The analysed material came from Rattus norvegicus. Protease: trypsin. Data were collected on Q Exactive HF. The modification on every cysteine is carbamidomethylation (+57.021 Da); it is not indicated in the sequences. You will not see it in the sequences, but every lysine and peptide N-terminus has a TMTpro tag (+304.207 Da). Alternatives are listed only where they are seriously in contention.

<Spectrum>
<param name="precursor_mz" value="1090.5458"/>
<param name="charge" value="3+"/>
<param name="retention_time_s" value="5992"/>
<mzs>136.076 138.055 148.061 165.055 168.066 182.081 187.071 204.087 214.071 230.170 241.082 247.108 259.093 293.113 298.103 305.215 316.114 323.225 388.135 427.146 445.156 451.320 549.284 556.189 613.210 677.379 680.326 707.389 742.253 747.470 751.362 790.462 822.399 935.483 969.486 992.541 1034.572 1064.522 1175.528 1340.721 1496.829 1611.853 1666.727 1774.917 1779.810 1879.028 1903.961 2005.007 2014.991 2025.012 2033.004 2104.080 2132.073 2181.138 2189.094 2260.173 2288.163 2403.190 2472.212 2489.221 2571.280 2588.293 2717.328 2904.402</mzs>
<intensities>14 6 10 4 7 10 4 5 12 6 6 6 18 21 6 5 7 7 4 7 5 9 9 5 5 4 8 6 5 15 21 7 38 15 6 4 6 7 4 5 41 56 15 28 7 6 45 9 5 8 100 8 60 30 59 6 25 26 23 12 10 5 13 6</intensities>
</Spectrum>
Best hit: CVNDMHNFTNEILTWDLDPQAK (prob. 60%)
Observed mass: 3268.616 Da
What each peak is: 305.215 [whole tag] | 451.320 [y1+] | 747.470 [y4+] | 1175.528 [b7+] | 1666.727 [b11+] | 1779.810 [b12+]